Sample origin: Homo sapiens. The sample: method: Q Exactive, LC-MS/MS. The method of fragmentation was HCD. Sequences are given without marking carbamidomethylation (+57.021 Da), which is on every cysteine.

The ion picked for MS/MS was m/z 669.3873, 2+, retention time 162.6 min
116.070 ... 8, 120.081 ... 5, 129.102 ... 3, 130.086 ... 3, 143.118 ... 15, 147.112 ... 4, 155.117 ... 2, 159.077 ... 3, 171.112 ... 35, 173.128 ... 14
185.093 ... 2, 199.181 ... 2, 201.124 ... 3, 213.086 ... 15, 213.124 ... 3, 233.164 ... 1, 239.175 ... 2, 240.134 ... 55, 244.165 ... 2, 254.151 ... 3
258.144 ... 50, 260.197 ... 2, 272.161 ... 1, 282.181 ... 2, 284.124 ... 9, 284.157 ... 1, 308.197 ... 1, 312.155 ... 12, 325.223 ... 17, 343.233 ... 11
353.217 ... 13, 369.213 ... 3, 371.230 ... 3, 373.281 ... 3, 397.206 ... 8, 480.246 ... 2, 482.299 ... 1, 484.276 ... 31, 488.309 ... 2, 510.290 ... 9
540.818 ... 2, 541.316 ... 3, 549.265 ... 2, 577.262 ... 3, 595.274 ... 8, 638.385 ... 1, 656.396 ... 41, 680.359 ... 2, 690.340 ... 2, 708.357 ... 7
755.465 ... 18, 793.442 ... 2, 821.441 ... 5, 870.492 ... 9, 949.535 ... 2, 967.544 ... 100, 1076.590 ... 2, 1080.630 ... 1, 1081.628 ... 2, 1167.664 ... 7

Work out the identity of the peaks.
  147.11 y1 +K
  260.20 y2 +L
  373.28 y3 +L
  488.31 y4 +D
  656.40 y6 +PA
  755.47 y7 +V
  870.49 y8 +D
  967.54 y9 +P
  484.28 y9++
  1080.63 y10 +L
  540.82 y10++
  1167.66 y11 +S
  171.11 b2 +VA
  258.14 b3 +S
  371.23 b4 +L
  129.10 y1-H2O
  130.09 y1-NH3
  638.39 y6-H2O
  949.54 y9-H2O
  240.13 b3-H2O
  353.22 b4-H2O
  143.12 a2
  343.23 a4
  159.08 internal AS
  173.13 internal SL-CO
  185.09 internal PD-CO
  201.12 internal SL
  213.09 internal PD
  254.15 internal ASL-H2O
  272.16 internal ASL
  284.12 internal PAD
  312.16 internal PDV
  369.21 internal ASLP
  397.21 internal PADL
  480.25 internal PDVPA
  510.29 internal PADLL
  595.27 internal PDVPAD
  541.32 y10++ 13C

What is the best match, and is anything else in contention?
VASLPDVPADLLK
Chance of being right: 99%

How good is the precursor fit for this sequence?
m/z calculated: 669.3874. Resulting error: -0.1 ppm.